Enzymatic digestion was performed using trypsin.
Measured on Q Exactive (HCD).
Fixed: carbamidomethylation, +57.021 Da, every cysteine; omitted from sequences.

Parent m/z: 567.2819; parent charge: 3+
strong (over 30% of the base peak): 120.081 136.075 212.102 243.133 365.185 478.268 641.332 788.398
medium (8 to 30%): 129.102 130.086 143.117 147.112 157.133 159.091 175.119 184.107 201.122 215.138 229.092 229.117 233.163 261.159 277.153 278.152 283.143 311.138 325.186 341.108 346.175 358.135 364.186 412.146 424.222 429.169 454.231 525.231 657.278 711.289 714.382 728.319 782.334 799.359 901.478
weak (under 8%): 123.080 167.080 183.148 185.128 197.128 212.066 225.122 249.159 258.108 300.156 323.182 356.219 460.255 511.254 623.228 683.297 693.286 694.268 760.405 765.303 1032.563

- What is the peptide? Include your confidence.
  NNEALDAALFYLSMK
ID confidence: 99%
Not ruled out: nothing close

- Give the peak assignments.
  y1 147.112; y2 278.152; y3 365.185; y4 478.268; y5 641.332; y6 788.398; y7 901.478; b2 229.092; b3 358.135; b4 429.169; b6 657.278; b7 728.319; b8 799.359; y1-H2O 129.102; y1-NH3 130.086; y4-H2O 460.255; b2-NH3 212.066; b3-NH3 341.108; b4-NH3 412.146; b5-NH3 525.231; b7-NH3 711.289; b8-NH3 782.334; int(AL-CO) 157.133; int(AL) 185.128; int(LS) 201.122; int(LD) 229.117; int(LF-CO) 233.163; int(YL-CO) 249.159; int(DAA) 258.108; int(LF) 261.159; int(YL) 277.153; int(FY-CO) 283.143; int(ALD) 300.156; int(FY) 311.138; int(YLS-H2O) 346.175; int(YLS) 364.186; int(LFY) 424.222; int(FYLS) 511.254; F immonium 120.081; Y immonium 136.075

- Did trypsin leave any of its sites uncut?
  Zero.